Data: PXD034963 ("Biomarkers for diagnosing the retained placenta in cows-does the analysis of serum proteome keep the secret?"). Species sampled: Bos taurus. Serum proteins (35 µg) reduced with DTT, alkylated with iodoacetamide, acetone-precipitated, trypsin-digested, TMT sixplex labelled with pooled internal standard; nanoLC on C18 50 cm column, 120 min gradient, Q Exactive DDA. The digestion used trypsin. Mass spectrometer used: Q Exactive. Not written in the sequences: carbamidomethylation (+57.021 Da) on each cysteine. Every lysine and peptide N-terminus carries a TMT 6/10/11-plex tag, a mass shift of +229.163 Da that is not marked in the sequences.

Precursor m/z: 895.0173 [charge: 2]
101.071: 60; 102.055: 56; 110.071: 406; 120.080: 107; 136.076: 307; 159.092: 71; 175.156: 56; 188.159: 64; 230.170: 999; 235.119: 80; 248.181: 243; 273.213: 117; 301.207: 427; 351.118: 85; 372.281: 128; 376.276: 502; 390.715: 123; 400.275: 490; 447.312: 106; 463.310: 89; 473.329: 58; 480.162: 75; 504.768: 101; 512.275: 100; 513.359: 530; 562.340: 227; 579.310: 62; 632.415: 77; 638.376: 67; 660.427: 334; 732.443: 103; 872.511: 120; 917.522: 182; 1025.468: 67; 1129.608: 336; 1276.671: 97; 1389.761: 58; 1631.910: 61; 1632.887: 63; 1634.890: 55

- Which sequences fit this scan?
  * AVLFPDGQAVGEK (0.99)

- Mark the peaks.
  101.071: Imm-Q
102.055: Imm-E
120.080: Imm-F
230.170: intact tag
273.213: a1
301.207: b1
372.281: a2
376.276: y1
400.275: b2
513.359: b3
562.340: y3
660.427: b4
732.443: y5
872.511: b6
917.522: y7
1129.608: y9
1276.671: y10
1389.761: y11

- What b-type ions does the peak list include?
  b1, b2, b3, b4 and b6.

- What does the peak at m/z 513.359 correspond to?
  m/z 513.359, ion b3, the first 3 residues (AVL), charge 1+.

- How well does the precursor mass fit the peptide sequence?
  The theoretical value, m/z 895.0166, yields a relative error of +0.7 ppm.

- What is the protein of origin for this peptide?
  Conglutinin (CGN1, P23805), residues 245 to 257 (other genes whose proteins hold it: 1).